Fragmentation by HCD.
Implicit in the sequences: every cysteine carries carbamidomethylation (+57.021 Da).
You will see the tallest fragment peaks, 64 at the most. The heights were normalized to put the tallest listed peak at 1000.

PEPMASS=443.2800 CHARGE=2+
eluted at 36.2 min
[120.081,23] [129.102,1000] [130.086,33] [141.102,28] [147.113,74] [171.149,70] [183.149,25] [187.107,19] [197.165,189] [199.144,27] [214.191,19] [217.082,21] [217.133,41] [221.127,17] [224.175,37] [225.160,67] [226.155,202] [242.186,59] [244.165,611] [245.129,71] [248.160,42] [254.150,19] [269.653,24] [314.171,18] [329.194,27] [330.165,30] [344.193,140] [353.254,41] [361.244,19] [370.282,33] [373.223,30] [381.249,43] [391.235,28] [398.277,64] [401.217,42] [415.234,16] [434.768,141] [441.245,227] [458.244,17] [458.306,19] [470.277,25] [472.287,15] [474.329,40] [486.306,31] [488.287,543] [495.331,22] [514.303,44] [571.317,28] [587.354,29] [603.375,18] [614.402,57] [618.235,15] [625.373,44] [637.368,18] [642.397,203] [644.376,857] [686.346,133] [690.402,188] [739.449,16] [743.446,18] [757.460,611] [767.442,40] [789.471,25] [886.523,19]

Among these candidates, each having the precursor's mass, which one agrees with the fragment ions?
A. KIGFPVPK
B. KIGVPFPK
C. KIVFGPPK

Option B, KIGVPFPK.

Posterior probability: 99%
Interpreted peaks: 120.081 [imm(F)], 129.102 [y1-H2O], 130.086 [y1-NH3], 147.113 [y1], 214.191 [a2], 217.133 [PF-CO internal], 224.175 [b2-H2O], 225.160 [b2-NH3], 226.155 [y2-H2O], 242.186 [b2], 244.165 [y2], 245.129 [PF internal], 254.150 [GVP internal], 370.282 [a4], 373.223 [y3-H2O], 381.249 [b4-NH3], 391.235 [y3], 398.277 [b4], 401.217 [GVPF internal], 434.768 [precursor-NH3++], 470.277 [y4-H2O], 488.287 [y4], 495.331 [b5], 587.354 [y5], 614.402 [a6], 625.373 [b6-NH3], 642.397 [b6], 644.376 [y6], 739.449 [b7], 757.460 [y7]